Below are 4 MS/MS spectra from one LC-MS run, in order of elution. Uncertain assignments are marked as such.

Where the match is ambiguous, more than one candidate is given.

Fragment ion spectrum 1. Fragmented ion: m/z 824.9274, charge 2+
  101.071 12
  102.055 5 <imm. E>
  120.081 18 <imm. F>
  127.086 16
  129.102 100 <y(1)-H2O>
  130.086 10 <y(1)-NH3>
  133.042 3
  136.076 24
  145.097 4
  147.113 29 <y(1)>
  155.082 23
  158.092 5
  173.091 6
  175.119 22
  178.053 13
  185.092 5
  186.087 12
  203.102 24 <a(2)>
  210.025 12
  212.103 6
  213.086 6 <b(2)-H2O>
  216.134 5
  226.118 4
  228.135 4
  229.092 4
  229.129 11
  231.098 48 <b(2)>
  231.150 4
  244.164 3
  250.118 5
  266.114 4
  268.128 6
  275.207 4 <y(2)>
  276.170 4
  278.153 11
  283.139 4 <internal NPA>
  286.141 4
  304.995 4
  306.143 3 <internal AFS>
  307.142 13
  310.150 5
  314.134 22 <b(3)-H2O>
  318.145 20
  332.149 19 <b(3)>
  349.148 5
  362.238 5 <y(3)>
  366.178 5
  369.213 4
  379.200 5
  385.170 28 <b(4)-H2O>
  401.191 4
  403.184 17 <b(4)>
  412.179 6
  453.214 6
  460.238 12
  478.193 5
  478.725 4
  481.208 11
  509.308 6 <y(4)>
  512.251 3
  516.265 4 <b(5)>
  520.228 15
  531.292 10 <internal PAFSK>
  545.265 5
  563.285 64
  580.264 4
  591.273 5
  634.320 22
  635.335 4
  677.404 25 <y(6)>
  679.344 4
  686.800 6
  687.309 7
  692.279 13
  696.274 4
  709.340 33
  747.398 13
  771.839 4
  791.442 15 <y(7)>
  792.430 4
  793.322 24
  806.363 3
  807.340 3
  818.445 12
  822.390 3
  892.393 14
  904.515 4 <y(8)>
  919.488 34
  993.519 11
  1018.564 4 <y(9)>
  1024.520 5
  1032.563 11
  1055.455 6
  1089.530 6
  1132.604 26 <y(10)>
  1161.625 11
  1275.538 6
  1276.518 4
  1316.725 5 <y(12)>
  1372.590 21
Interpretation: TETAINNLNPAFSKK via the M+1 peak (80%); or TETAIN[Deamidated]NLNPAFSKK (5%)
The 1 Da shift has two readings: isotope or deamidation.

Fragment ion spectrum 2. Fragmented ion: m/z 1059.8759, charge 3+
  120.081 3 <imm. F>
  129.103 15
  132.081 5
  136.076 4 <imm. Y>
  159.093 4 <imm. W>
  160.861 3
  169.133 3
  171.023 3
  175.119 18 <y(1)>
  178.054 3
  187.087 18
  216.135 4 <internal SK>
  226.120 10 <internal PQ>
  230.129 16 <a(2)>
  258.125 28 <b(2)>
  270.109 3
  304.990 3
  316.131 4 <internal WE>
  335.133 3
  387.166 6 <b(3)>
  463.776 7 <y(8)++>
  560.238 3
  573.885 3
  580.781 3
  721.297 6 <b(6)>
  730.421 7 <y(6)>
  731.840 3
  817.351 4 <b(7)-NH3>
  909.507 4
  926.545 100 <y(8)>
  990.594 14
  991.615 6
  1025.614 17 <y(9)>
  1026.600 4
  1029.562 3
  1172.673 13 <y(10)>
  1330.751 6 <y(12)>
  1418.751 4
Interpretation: AWEGNYLASKPDTPQTSGTFVPVANELKR via the M+1 peak (90%)

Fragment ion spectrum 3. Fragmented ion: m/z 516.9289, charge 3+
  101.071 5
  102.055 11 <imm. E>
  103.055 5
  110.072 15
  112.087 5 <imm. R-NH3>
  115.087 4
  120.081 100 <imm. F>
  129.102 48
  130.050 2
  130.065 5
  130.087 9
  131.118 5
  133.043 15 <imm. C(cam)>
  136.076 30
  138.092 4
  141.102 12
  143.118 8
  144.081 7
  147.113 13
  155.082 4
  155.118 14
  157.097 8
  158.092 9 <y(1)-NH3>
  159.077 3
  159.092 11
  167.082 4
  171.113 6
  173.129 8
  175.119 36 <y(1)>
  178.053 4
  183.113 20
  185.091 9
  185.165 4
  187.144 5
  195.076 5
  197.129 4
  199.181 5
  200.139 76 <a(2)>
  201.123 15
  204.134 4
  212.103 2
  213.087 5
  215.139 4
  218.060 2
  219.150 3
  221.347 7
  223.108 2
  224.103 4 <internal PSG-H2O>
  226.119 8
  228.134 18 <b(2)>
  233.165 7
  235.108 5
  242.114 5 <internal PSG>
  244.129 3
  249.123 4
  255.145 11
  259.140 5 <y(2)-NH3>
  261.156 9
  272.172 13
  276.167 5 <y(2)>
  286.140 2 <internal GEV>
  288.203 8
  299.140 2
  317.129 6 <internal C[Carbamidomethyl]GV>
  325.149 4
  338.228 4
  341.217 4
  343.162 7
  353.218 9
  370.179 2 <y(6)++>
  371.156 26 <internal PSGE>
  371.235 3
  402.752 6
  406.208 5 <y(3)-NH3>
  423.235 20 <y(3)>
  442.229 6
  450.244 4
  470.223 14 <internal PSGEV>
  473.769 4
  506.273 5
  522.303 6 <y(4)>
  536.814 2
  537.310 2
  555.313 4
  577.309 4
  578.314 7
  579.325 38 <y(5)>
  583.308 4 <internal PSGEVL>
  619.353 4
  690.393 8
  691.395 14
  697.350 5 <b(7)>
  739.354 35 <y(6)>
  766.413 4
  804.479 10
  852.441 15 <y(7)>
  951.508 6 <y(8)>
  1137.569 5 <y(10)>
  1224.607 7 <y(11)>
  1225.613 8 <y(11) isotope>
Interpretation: NLPSGEVLC[Carbamidomethyl]GVFTR (90%)

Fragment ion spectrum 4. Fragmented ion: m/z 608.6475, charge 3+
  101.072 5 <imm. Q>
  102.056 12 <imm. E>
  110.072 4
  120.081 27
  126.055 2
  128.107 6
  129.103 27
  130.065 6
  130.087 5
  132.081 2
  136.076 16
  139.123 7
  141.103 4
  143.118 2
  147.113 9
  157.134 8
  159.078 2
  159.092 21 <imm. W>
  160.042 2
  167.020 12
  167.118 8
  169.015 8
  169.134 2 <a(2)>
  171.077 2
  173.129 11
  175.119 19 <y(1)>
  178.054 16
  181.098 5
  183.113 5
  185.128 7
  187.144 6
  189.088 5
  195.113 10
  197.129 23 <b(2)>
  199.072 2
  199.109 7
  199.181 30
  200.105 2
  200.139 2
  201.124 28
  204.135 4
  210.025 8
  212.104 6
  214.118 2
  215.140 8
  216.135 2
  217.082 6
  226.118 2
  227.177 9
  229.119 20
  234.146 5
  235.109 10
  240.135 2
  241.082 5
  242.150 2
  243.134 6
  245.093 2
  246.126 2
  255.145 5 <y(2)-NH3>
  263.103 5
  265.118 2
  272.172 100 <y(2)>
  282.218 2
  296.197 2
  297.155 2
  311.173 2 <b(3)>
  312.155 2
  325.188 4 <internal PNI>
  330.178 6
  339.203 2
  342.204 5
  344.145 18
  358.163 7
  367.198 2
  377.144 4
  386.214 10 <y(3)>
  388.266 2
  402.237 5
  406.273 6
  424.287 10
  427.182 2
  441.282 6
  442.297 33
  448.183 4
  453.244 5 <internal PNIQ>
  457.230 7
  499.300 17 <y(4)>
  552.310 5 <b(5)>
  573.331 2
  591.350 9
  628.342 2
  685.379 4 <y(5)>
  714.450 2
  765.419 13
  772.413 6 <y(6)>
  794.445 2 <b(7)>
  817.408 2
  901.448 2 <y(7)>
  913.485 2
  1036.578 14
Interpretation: VPNIQLEEESWLNPR (99%)

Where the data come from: The sample was sourced from Homo sapiens. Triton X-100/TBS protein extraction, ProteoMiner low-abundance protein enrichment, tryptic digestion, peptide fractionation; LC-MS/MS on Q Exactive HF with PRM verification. The sample: material: colon tissue; method: LC-MS/MS, Q Exactive HF. The peptides result from digestion with trypsin. Tandem mass spectra were obtained by HCD.